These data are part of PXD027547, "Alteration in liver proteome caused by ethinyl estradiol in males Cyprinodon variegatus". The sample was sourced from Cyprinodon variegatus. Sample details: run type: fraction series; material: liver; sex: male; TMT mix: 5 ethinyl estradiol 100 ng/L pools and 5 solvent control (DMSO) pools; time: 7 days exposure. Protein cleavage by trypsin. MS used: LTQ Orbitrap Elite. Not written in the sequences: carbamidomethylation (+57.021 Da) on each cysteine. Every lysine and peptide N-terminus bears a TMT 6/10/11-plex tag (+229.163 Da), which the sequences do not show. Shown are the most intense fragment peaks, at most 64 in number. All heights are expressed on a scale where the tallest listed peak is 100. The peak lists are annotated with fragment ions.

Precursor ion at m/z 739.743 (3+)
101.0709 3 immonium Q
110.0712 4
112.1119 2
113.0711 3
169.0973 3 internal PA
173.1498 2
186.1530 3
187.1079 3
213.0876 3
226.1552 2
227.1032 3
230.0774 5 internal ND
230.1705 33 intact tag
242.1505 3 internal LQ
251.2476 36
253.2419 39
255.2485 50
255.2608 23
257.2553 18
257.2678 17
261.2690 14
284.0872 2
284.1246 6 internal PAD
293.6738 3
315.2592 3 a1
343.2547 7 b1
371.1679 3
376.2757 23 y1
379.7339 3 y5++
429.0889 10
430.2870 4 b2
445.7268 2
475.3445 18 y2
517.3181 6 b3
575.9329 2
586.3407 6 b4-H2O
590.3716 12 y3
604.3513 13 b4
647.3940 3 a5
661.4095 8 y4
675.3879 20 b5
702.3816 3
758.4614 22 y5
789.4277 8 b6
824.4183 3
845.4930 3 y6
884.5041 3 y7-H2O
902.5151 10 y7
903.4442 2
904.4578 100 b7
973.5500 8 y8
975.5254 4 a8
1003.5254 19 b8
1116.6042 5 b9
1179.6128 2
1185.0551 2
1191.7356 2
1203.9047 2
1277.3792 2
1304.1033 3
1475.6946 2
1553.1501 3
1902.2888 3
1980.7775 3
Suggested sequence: ISSSANDVLQAGSPADVK (high, 99%)
Molecular formula: C89[13C]8H163N23[15N]2O33
Theoretical neutral mass: 2216.2054 Da
Intensity explained: 56%
Bond coverage: 17 of 17
Measured neutral mass: 2216.207 Da
Order not fixed by the main ion series: none